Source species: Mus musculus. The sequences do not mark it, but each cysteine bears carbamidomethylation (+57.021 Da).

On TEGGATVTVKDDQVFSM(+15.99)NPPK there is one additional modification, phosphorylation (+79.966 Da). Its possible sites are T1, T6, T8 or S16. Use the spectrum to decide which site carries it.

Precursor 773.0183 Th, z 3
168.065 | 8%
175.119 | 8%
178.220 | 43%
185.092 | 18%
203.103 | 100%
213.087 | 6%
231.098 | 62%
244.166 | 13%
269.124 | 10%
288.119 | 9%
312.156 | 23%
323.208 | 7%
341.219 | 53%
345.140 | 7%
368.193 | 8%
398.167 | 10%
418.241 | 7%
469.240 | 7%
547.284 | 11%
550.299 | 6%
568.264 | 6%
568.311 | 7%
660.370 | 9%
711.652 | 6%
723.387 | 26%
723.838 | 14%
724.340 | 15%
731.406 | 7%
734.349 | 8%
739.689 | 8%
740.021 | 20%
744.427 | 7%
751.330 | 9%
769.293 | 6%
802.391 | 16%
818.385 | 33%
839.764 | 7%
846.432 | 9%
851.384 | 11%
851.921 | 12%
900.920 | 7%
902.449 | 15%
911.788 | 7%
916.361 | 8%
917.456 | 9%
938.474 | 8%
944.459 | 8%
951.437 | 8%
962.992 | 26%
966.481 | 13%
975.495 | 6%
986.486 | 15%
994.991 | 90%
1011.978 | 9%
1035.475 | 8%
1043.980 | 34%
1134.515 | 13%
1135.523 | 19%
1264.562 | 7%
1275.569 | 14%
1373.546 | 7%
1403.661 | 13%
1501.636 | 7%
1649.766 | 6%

The evidence from y12++ at 751.330, y7+ at 916.361 and y11+ at 1373.546 fits S16 and not T8. What is seen for y12++ at 751.330, y14++ at 851.384 and y7+ at 916.361 fits S16 and does not fit T6. The fragment evidence, b2+ at 231.098, y14++ at 851.384 and y19++ at 1043.980, agrees with S16 but not with T1. The modified residue is S16: TEGGATVTVKDDQVFS(+79.97)M(+15.99)NPPK.

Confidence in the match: secure
Assigned peaks: 203.103 [a2+]; 213.087 [b2-H2O+]; 231.098 [b2+]; 244.166 [y2+]; 288.119 [b3+]; 323.208 [y3-H2O+]; 341.219 [y3+]; 345.140 [b4+]; 398.167 [b5-H2O+]; 751.330 [y12++]; 769.293 [y6+]; 802.391 [y14-H3PO4++]; 818.385 [y7-H3PO4+]; 851.384 [y14++]; 851.921 [y15-H3PO4++]; 900.920 [y15++]; 902.449 [y16-H3PO4++]; 916.361 [y7+]; 917.456 [y8-H3PO4+]; 951.437 [y16++]; 966.481 [y18-H3PO4++]; 994.991 [y19-H3PO4++]; 1011.978 [y19-CH4SO++]; 1035.475 [y19-NH3++]; 1043.980 [y19++]; 1275.569 [y11-H3PO4+]; 1373.546 [y11+]; 1403.661 [y12-H3PO4+]; 1501.636 [y12+]